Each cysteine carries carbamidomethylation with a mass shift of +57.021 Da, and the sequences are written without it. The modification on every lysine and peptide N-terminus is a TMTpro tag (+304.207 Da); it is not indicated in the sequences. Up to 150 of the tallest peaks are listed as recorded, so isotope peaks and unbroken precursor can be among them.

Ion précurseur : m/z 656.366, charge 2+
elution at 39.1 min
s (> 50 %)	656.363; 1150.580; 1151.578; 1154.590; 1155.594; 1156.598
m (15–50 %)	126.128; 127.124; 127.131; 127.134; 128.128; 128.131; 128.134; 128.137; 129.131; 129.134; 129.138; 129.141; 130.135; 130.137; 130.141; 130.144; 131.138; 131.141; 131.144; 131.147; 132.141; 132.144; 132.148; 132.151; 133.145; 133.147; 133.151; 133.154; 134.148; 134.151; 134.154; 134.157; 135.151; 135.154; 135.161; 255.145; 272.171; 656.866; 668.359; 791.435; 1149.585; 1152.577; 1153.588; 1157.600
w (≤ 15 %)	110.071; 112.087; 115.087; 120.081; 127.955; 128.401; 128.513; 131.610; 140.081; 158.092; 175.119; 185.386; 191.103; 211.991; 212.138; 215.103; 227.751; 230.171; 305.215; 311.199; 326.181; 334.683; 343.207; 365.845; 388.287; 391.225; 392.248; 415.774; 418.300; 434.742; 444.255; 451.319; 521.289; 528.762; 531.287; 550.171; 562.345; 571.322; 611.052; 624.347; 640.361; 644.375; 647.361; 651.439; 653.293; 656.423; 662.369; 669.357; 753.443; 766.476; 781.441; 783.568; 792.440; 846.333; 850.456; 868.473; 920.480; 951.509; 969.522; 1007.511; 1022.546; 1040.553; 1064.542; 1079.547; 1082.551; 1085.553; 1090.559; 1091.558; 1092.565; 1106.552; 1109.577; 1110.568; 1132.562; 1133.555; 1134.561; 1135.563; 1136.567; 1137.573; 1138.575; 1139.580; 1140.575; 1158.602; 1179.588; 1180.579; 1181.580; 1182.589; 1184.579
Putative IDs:
* SEFLSTAPR - 99%
Modifications: only the fixed ones
Calculated monoisotopic mass: 1310.7155 Da
Backbone bonds with an ion: 8 of 8
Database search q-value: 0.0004
Protein match: Origin recognition complex subunit 2 (ORC2, Q13416)
Residues: 156-164
Stretches of unproven order: none
Marked peaks: y1 at 175.119, y2 at 272.171, y3 at 343.207, y4 at 444.255, y5 at 531.287, y6 at 644.375, y7 at 791.435, y8 at 920.480, b1 at 392.248, b2 at 521.289, b3 at 668.359, b4 at 781.441, b5 at 868.473, b6 at 969.522, b7 at 1040.553, y1-17 at 158.092, y2-17 at 255.145, y3-17 at 326.181, b5-18 at 850.456, b6-18 at 951.509, b7-18 at 1022.546, a3 at 640.361, a4 at 753.443, parent-18^2 at 647.361, parent^2 at 656.363, R-17 immonium at 112.087, F immonium at 120.081, cleaved tag at 305.215, reporter ion at 126.128, reporter ion at 127.124, reporter ion at 127.131, reporter ion at 127.134, reporter ion at 128.128, reporter ion at 128.131, reporter ion at 128.134, reporter ion at 128.137, reporter ion at 129.131, reporter ion at 129.134, reporter ion at 129.138, reporter ion at 129.141, reporter ion at 130.135, reporter ion at 130.137, reporter ion at 130.141, reporter ion at 130.144, reporter ion at 131.138, reporter ion at 131.141, reporter ion at 131.144, reporter ion at 131.147, reporter ion at 132.141, reporter ion at 132.144, reporter ion at 132.148, reporter ion at 132.151, reporter ion at 133.145, reporter ion at 133.147, reporter ion at 133.151, reporter ion at 133.154, reporter ion at 134.148, reporter ion at 134.151, reporter ion at 134.154, reporter ion at 134.157, reporter ion at 135.151, reporter ion at 135.154, reporter ion at 135.161, parent^2 13C at 656.866, b3 13C at 669.357, y7 13C at 792.440

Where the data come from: The sample originates from Homo sapiens. Experimental condition: material: cells. Proteolysis: trypsin. The spectra were recorded with HCD fragmentation.